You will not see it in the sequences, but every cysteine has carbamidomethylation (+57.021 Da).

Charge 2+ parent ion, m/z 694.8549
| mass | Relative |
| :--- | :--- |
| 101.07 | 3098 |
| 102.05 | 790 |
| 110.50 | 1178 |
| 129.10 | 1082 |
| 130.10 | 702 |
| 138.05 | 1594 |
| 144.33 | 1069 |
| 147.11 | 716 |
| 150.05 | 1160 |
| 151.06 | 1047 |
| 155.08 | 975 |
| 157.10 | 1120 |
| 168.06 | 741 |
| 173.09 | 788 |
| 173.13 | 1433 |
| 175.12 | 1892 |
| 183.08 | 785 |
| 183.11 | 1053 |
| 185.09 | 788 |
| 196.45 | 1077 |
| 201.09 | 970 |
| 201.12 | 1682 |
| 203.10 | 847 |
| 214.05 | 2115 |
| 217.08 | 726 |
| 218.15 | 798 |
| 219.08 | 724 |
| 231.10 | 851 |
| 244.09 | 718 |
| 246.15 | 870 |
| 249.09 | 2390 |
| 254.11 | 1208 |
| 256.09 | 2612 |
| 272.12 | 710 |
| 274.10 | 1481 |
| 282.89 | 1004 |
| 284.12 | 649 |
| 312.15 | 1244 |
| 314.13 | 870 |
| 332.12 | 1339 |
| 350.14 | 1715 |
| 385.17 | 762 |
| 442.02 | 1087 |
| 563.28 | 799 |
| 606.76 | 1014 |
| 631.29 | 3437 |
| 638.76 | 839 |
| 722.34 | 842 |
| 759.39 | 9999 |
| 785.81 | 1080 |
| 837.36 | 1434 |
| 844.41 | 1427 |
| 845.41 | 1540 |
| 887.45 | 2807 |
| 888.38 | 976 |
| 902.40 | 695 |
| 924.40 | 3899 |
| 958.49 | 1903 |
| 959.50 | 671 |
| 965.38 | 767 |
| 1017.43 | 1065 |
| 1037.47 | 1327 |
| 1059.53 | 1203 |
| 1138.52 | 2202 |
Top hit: VTETAQPVSTEAR 0.99
Mods: none | Theoretical neutral mass: 1387.6943 Da | Share of listed intensity explained: 32% | Observed mass: 1387.695 Da | Order not shown by the fragments: V1-T2, P7-V8, S9-E11
Interpreted peaks: {"101.07": "Q immonium", "102.05": "E immonium", "173.13": "a2", "175.12": "y1", "183.11": "b2-H2O", "201.12": "b2", "246.15": "y2", "312.15": "b3-H2O", "563.28": "y5", "759.39": "y7", "887.45": "y8", "958.49": "y9", "1059.53": "y10"}
Likely interfering peptide: TM[+15.9949]TLSDSTNTGSR [z=2] - b2 249.09, b3 350.14, y7 722.34, y8 837.36, y9 924.40, y10 1037.47, y11 1138.52

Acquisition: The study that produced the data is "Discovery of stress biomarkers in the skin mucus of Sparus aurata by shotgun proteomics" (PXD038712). Derived from Sparus aurata. Peptides were generated by digestion with trypsin. Instrument used: Q Exactive.